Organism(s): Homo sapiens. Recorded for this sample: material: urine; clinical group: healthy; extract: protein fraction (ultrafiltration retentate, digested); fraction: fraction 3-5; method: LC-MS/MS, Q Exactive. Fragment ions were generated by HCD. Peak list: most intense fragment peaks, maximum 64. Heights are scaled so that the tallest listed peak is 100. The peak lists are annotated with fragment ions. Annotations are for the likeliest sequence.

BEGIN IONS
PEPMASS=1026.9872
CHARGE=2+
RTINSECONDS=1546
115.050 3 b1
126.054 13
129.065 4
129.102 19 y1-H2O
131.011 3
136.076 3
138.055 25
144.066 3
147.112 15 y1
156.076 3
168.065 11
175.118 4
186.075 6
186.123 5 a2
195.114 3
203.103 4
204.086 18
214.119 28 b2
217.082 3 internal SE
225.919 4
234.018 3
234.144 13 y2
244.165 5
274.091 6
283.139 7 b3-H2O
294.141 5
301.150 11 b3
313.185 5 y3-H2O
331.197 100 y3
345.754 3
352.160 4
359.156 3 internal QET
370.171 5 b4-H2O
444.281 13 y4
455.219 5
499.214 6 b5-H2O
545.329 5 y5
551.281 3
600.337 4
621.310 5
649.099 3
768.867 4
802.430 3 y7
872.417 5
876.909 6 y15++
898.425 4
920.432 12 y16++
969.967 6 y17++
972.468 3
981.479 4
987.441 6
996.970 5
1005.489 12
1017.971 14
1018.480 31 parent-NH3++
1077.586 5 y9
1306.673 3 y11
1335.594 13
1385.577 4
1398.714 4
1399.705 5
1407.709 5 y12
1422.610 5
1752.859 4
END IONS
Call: [+43.0058]-AVSSEETNDFKQETLPSK
P(correct): 99%
Also possible: nothing close
Elemental formula: C86H137N23O35; Monoisotopic mass: 2051.9647 Da; Error: -2.4 ppm; Protein: Osteopontin (SPP1, P10451); Protein positions: 60-77; Taxon: Homo sapiens; Precursor neutral mass: 2051.960 Da; Residues the ladder does not order: S4-E6, N8-D9, F10-K11, Q12-E13